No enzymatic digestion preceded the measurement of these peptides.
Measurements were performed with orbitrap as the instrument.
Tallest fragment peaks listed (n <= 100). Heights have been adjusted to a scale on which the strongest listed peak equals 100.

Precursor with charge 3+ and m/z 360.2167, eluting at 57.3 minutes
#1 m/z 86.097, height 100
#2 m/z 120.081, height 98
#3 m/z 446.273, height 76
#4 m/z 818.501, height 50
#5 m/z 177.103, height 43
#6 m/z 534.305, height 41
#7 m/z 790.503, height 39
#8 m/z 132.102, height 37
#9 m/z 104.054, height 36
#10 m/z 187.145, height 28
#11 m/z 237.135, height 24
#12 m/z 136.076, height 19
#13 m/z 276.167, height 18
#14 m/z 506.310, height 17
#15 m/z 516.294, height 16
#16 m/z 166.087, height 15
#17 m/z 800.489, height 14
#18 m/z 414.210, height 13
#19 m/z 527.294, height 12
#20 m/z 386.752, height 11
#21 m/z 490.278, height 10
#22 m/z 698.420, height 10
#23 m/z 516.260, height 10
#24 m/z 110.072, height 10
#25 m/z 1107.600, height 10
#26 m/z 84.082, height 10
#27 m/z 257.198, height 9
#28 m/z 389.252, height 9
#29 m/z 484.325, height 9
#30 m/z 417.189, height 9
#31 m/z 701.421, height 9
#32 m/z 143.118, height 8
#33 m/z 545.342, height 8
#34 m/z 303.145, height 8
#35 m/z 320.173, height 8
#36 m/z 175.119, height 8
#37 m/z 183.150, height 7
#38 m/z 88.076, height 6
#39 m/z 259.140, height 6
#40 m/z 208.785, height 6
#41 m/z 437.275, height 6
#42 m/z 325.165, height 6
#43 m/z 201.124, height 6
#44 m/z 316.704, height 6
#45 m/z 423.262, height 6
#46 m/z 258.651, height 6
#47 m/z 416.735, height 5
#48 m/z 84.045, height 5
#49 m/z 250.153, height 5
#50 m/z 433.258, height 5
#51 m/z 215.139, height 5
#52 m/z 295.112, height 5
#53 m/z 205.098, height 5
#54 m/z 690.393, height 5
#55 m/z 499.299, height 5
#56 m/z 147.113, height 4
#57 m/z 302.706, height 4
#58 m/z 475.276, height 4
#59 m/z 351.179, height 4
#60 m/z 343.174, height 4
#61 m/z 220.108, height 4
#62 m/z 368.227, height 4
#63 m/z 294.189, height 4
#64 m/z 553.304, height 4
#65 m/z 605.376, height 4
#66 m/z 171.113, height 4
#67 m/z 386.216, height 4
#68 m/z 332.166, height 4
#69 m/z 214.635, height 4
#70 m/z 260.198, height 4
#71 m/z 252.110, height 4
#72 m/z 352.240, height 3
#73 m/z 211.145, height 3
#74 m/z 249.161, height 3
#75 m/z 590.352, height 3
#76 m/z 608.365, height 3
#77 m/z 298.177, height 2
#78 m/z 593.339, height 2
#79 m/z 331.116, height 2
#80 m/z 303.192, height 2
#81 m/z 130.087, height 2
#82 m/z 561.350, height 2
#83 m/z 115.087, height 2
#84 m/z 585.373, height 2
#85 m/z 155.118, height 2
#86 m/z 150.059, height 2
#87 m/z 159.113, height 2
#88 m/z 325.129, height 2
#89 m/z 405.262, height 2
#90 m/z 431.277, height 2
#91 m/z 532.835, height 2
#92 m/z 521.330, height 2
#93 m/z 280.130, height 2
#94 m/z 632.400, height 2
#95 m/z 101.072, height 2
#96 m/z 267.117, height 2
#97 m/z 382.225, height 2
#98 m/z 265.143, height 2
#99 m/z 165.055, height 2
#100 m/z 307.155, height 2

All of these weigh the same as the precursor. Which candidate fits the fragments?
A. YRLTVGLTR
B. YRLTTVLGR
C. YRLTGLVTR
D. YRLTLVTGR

Which one? A, YRLTVGLTR. Per candidate, the matched b and y ions number 9 for A, 5 for B, 6 for C and 5 for D.

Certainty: 0.99
Assigned peaks: [(175.119, "y1"), (276.167, "y2"), (389.252, "y3"), (446.273, "y4"), (545.342, "y5"), (320.173, "b2"), (433.258, "b3"), (534.305, "b4"), (690.393, "b6"), (259.140, "y2-NH3"), (214.635, "y4-H2O²⁺"), (303.145, "b2-NH3"), (516.294, "b4-H2O"), (258.651, "b4-H2O²⁺"), (405.262, "a3"), (506.310, "a4"), (86.097, "imm. L/I"), (136.076, "imm. Y")]